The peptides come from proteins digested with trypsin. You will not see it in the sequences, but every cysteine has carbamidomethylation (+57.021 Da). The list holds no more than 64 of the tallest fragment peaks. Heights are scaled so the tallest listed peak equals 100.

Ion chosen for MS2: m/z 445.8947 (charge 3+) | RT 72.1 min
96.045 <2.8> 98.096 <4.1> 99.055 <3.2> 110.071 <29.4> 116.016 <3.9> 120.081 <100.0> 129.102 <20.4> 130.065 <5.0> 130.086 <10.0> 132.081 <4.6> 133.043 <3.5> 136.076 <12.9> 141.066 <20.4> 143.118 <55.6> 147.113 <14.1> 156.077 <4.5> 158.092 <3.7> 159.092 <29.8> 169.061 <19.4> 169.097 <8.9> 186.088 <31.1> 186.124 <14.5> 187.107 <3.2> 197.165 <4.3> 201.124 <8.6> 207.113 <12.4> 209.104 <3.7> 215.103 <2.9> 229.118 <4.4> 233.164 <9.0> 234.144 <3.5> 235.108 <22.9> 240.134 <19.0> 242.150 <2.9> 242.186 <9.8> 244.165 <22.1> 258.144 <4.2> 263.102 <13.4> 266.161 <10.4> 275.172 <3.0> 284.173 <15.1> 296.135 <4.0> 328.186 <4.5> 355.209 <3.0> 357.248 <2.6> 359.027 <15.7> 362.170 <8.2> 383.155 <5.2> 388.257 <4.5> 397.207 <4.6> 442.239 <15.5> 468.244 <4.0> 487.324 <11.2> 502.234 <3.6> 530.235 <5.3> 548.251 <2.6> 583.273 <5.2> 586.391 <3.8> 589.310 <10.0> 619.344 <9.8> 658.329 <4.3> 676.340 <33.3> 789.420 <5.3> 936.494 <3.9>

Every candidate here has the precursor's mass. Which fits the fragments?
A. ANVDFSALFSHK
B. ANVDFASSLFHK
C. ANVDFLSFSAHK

C fits best. Compare the matched b and y ions: 5 for A, 5 for B and 9 for C.

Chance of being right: 99%
Assignments:
- immonium H, 110.071
- immonium F, 120.081
- y1-H2O, 129.102
- y1-NH3, 130.086
- y1, 147.113
- a2, 158.092
- b2-NH3, 169.061
- b2, 186.088
- int VD-CO, 187.107
- int LS, 201.124
- int SF-CO, 207.113
- int AH, 209.104
- int VD, 215.103
- int SF, 235.108
- int DF, 263.102
- y2-H2O, 266.161
- y2, 284.173
- int SAH, 296.135
- y3, 355.209
- int VDF, 362.170
- b4-NH3, 383.155
- y4, 442.239
- y5, 589.310
- y6-H2O, 658.329
- y6, 676.340
- y7, 789.420
- y8, 936.494